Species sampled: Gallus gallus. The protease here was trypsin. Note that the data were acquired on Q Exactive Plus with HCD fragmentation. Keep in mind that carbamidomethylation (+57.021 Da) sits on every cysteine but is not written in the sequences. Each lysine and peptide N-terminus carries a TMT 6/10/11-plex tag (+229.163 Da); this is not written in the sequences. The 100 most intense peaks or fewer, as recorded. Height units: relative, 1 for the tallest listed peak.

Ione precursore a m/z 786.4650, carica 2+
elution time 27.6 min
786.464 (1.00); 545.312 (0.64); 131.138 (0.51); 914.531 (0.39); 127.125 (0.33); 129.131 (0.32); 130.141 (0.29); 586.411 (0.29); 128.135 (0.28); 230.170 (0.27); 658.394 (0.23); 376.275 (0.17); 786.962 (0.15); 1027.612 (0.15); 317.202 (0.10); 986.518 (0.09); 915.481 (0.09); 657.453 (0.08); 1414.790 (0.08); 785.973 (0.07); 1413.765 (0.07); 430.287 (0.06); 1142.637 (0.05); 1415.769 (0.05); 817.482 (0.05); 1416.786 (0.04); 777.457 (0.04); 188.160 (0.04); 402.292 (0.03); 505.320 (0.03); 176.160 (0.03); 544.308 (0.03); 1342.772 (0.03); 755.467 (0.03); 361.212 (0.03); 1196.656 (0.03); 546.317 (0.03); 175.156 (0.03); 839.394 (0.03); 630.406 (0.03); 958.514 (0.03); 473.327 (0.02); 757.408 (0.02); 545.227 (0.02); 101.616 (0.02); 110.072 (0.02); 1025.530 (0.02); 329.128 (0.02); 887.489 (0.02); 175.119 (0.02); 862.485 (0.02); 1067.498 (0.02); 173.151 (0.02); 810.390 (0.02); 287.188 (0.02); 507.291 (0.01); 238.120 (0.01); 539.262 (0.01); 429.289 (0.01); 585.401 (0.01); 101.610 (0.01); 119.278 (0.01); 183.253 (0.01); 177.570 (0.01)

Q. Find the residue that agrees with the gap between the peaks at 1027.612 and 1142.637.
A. That is a gap of 115.025, so it matches aspartate (D) (residue mass 115.027).

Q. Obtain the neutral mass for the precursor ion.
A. 1570.915 Da, where the mass equals 2 times (m/z − 1.00728).

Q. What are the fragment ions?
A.
| m/z | ion |
|---|---|
| 376.275 | y1 |
| 586.411 | y3 |
| 657.453 | y4 |
| 817.482 | y5 |
| 914.531 | y6 |
| 1027.612 | y7 |
| 1142.637 | y8 |
| 317.202 | b1 |
| 430.287 | b2 |
| 545.312 | b3 |
| 658.394 | b4 |
| 915.481 | b6 |
| 986.518 | b7 |
| 1196.656 | b9 |
| 402.292 | a2 |
| 630.406 | a4 |
| 887.489 | a6 |
| 777.457 | p-H2O++ |
| 786.464 | p++ |
| 329.128 | internal PCA |
| 539.262 | internal PCAPL |
| 230.170 | cleaved tag |
| 127.125 | tag reporter |
| 128.135 | tag reporter |
| 129.131 | tag reporter |
| 130.141 | tag reporter |
| 131.138 | tag reporter |
| 546.317 | b3 isotope |
| 786.962 | p++ isotope |

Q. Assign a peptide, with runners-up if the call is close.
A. SLDLPCAPLK [0.99]

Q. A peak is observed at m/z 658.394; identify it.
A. m/z: 658.394 | Ion: b4 | Description: the first 4 residues (SLDL), charge 1+

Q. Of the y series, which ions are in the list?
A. y1, y3, y4, y5, y6, y7 and y8.